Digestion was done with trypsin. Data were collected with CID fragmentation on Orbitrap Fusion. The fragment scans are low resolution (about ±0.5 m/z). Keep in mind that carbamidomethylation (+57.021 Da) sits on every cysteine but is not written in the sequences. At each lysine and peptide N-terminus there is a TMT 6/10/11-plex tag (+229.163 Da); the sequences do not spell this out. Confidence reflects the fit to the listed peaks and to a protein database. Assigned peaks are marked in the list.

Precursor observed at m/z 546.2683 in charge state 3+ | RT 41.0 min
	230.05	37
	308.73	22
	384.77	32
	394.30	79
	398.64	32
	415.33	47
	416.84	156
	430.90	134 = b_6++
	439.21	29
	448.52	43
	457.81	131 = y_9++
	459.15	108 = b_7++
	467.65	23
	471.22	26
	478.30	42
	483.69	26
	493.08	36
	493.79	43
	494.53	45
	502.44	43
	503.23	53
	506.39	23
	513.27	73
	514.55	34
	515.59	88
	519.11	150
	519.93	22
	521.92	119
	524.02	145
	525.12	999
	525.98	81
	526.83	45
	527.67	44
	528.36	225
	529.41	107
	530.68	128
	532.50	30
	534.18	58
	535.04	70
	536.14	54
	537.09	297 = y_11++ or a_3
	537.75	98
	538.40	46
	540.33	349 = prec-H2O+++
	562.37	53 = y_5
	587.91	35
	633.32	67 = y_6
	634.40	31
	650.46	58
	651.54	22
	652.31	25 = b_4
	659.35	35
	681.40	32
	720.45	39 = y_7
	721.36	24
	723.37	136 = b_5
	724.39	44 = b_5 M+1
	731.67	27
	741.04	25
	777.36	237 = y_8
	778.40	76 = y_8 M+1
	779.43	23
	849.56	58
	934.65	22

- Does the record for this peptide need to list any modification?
  Yes, as follows: oxidation on M2.

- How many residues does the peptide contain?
  Number of residues: 14.

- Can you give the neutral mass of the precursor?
  Multiplying (m/z − 1.00728) by 3 gives a neutral mass of 1635.783 Da.

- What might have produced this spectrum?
  SM[+15.9949]TSAHGSASVNSR
Match confidence: 99%
Could also be: -